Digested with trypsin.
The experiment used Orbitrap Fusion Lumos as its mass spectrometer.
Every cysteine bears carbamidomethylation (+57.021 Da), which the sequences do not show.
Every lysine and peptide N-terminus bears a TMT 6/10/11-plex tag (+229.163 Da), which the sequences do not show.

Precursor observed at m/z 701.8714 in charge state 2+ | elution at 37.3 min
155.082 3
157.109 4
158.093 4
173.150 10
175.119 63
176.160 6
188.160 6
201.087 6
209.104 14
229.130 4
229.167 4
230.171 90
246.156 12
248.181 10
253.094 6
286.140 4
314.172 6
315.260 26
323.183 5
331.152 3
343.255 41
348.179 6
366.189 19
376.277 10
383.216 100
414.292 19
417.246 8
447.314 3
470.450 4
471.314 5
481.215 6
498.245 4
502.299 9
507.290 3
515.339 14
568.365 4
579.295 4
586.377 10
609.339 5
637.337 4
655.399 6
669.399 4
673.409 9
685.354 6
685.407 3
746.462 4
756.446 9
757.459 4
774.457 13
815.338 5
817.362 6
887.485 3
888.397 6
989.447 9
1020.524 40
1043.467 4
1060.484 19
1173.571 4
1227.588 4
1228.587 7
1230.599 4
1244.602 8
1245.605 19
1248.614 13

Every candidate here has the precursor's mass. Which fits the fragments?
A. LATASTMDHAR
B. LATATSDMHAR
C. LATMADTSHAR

A fits best.

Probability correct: 99%
Identified fragments: 175.119 is y1, 246.156 is y2, 383.216 is y3, 498.245 is y4, 817.362 is y7, 888.397 is y8, 989.447 is y9, 1060.484 is y10, 343.255 is b1, 414.292 is b2, 515.339 is b3, 586.377 is b4, 673.409 is b5, 774.457 is b6, 1020.524 is b8, 579.295 is b9(2+), 157.109 is y1-H2O, 158.093 is y1-NH3, 229.130 is y2-NH3, 366.189 is y3-NH3, 481.215 is y4-NH3, 1043.467 is y10-NH3, 568.365 is b4-H2O, 655.399 is b5-H2O, 756.446 is b6-H2O, 887.485 is b7-H2O, 315.260 is a1, 746.462 is a6, 209.104 is internal HA, 253.094 is internal DH, 230.171 is cleaved tag